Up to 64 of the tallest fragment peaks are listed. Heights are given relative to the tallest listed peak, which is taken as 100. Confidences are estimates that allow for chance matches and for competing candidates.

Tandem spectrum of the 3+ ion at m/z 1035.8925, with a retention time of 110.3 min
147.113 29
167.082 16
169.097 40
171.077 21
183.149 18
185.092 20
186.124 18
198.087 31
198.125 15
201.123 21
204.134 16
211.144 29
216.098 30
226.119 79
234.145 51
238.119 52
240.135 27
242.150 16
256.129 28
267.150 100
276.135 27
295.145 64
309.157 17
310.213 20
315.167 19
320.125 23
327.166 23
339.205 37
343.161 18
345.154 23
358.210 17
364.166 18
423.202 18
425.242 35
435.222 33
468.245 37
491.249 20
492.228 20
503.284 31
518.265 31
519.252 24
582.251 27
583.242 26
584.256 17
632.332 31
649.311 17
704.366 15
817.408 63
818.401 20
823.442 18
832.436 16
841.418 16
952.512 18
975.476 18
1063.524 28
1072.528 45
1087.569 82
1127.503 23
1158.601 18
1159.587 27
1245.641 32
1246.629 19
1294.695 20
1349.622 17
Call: GGKPGLTIGGNIQTPQLEVSAPSASIEGLEGK, good
PTMs: none | Calculated mass: 3104.6354 Da | Matched intensity: 34% | Protein: AHNAK nucleoprotein (AHNAK, A0ABI8ARF9)
Fragment assignments:
147.11	y1
204.13	y2
503.28	y5
632.33	y6
832.44	y8
1087.57	y11
1158.60	y12
1245.64	y13
952.51	b11
1294.70	b14
186.12	y2-18
315.17	y3-18
226.12	b3-17
468.25	b11-17^2
238.12	SAP-18 internal
256.13	SAP internal
309.16	QTP-18 internal
327.17	QTP internal
339.21	PQL internal
343.16	SAPS internal

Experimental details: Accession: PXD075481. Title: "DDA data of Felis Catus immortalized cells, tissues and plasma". The sample is from Felis catus. Recorded for this sample: material: brain tissue; health: healthy. The enzyme used for digestion was trypsin. Instrument: Q Exactive HF; fragmentation: HCD.